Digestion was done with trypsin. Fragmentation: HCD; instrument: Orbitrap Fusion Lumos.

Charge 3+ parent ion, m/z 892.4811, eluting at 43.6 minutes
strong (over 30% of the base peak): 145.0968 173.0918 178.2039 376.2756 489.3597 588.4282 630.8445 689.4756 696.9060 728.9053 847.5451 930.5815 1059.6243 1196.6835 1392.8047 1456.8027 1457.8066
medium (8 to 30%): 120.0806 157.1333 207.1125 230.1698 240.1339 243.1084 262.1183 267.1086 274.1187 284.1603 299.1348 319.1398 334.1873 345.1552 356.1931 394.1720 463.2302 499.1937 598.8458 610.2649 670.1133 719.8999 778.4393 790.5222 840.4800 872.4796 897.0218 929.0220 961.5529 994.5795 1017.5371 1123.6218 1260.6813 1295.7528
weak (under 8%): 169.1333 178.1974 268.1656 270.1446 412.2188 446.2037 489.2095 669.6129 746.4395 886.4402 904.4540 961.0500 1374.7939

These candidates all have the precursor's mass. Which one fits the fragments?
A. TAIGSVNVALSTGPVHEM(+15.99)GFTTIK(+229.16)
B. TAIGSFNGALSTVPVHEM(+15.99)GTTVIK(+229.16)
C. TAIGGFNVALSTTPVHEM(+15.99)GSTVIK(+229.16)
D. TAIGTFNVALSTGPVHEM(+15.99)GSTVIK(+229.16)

Answer: B, TAIGSFNGALSTVPVHEM(+15.99)GTTVIK(+229.16). Matching b and y ions: 4 for A, 16 for B, 5 for C and 5 for D.

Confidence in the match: 99%
Assigned peaks: 120.0806 -> Imm-F; 145.0968 -> a2; 173.0918 -> b2; 230.1698 -> intact tag; 243.1084 -> int. NGA; 262.1183 -> int. FN; 267.1086 -> int. HE; 268.1656 -> b3-H2O; 319.1398 -> int. FNG; 334.1873 -> int. PVH; 356.1931 -> int. NGAL; 376.2756 -> y1; 412.2188 -> b5-H2O; 463.2302 -> int. PVHE; 489.3597 -> y2; 588.4282 -> y3; 598.8458 -> y9-CH4SO(2+); 610.2649 -> int. PVHEM(+15.99); 630.8445 -> y9(2+); 689.4756 -> y4; 696.9060 -> y11-CH4SO(2+); 719.8999 -> y11-H2O(2+); 728.9053 -> y11(2+); 746.4395 -> y12-CH4SO(2+); 778.4393 -> y12(2+); 790.5222 -> y5; 840.4800 -> y14-CH4SO(2+); 847.5451 -> y6; 872.4796 -> y14(2+); 897.0218 -> y15-CH4SO(2+); 929.0220 -> y15(2+); 930.5815 -> y7-CH4SO; 994.5795 -> y7; 1059.6243 -> y8-CH4SO; 1123.6218 -> y8; 1196.6835 -> y9-CH4SO; 1260.6813 -> y9; 1295.7528 -> y10-CH4SO; 1392.8047 -> y11-CH4SO; 1456.8027 -> y11; 1457.8066 -> y11 isotope